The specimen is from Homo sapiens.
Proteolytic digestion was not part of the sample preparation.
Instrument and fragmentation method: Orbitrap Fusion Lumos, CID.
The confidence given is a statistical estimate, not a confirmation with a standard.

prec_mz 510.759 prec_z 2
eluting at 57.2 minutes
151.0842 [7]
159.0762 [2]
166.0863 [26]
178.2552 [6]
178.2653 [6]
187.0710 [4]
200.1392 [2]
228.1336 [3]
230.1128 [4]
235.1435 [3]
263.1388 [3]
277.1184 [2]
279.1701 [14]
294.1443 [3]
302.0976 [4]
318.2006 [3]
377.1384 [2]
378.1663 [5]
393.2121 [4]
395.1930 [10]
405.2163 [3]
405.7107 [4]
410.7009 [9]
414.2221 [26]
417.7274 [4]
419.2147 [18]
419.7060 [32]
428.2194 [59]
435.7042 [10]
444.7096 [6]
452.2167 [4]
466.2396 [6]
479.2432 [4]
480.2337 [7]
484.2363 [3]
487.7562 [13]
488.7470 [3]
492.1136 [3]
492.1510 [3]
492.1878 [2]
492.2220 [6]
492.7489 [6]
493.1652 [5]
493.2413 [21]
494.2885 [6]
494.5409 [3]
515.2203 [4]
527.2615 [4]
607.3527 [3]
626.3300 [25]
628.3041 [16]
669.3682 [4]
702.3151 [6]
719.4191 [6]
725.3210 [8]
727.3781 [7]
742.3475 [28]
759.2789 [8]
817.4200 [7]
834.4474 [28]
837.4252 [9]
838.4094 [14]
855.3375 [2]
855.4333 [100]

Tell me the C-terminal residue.
Phenylalanine [F].

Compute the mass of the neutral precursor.
Applying (m/z − 1.00728) × 2 yields 1019.503 Da.

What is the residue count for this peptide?
Length: 9 residues.

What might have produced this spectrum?
1. GEDGRINLF (prob. 0.99)

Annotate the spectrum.
* 855.4333 = b8
* 428.2194 = b8 2+
* 419.7060 = b8-NH3 2+
* 834.4474 = y7
* 742.3475 = b7
* 166.0863 = y1
* 419.2147 = b8-H2O 2+
* 628.3041 = b6
* 279.1701 = y2
* 838.4094 = b8-NH3
* 837.4252 = b8-H2O
* 725.3210 = b7-NH3
* 817.4200 = y7-NH3
* 719.4191 = y6
* 302.0976 = b3
* 187.0710 = b2
* 417.7274 = y7 2+
* 393.2121 = y3
* 515.2203 = b5
* 228.1336 = internal IN
* 159.0762 = a2
* 200.1392 = internal IN-CO
Further peaks fit a co-eluting peptide: FEHIVTQF, 2+, precursor 510.76. Ions: b2 277.1184, y2 294.1443, y3 395.1930, b4 527.2615, b5 626.3300, b6 727.3781